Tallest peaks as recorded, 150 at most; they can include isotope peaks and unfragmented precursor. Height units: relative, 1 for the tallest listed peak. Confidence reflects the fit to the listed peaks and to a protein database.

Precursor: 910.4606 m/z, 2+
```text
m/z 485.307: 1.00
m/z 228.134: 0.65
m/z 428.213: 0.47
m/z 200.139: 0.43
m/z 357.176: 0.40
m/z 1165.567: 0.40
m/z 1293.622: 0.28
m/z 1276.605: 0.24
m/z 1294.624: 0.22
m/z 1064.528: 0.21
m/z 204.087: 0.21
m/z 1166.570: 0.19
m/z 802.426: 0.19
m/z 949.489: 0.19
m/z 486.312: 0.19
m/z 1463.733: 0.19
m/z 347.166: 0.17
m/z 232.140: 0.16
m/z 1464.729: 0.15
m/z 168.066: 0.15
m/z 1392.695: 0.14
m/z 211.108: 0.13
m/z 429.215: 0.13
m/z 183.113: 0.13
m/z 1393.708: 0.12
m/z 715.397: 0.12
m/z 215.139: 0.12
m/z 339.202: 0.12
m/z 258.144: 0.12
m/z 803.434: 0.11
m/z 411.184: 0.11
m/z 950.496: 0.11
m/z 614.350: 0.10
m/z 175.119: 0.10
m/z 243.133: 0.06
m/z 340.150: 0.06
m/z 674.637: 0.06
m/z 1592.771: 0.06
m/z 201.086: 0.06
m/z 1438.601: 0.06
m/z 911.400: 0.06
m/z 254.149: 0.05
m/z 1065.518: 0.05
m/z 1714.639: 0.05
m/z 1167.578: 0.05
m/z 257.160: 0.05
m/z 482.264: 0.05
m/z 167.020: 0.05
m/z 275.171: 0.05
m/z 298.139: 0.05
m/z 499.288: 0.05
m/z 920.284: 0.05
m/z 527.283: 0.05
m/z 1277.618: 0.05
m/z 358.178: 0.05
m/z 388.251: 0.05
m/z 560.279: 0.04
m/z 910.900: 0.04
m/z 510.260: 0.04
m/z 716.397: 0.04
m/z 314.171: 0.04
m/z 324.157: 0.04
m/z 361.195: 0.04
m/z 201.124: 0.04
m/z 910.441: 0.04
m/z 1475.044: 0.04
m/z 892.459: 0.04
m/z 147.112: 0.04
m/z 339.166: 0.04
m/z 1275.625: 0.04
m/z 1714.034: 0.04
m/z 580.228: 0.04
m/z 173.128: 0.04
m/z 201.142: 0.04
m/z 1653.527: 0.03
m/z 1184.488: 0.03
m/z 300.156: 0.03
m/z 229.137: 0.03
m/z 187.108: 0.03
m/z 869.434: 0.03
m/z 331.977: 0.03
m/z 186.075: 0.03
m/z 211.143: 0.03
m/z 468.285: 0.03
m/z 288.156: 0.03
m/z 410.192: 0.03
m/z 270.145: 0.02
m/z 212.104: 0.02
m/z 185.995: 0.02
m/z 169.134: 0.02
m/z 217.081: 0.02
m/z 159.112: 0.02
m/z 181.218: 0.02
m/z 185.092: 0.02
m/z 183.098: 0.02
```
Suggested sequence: NLEAVQTDFSTEPLQK (99%)
Cleavages seen: 14 of 15
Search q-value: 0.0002
Peaks accounted for: 485.307 (y4), 228.134 (b2), 428.213 (b4), 200.139 (a2), 357.176 (b3), 1165.567 (y10), 1293.622 (y11), 1276.605 (y11-NH3), 1294.624 (y11 isotope), 1064.528 (y9), 1166.570 (y10 isotope), 802.426 (y7), 949.489 (y8), 486.312 (y4 isotope), 1463.733 (y13), 1464.729 (y13 isotope), 1392.695 (y12), 211.108 (b2-NH3), 429.215 (b4 isotope), 1393.708 (y12 isotope), 715.397 (y6), 215.139 (internal LE-CO), 339.202 (internal PLQ), 258.144 (y2-NH3), 803.434 (y7 isotope), 411.184 (b4-NH3), 950.496 (y8 isotope), 614.350 (y5), 243.133 (internal LE), 340.150 (b3-NH3), 1592.771 (y14), 201.086 (internal EA), 1167.578 (y10 2nd isotope), 257.160 (y2-H2O), 275.171 (y2), 499.288 (a5), 527.283 (b5), 1277.618 (y11-NH3 isotope), 358.178 (b3 isotope), 388.251 (y3), 510.260 (b5-NH3), 716.397 (y6 isotope), 314.171 (internal LEA), 147.112 (y1), 339.166 (b3-H2O), 1275.625 (y11-H2O), 201.142 (a2 isotope), 300.156 (internal EAV), 229.137 (b2 isotope), 211.143 (internal PL), 468.285 (y4-NH3), 217.081 (internal TD)

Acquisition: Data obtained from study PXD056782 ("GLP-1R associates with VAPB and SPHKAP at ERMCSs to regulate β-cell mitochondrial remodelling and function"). Species: Rattus norvegicus. Recorded for this sample: material: beta cell line (insulinoma cells); extract: anti-FLAG co-immunoprecipitate, on-bead tryptic digest. The protease used was trypsin. Data were collected with HCD fragmentation on Q Exactive.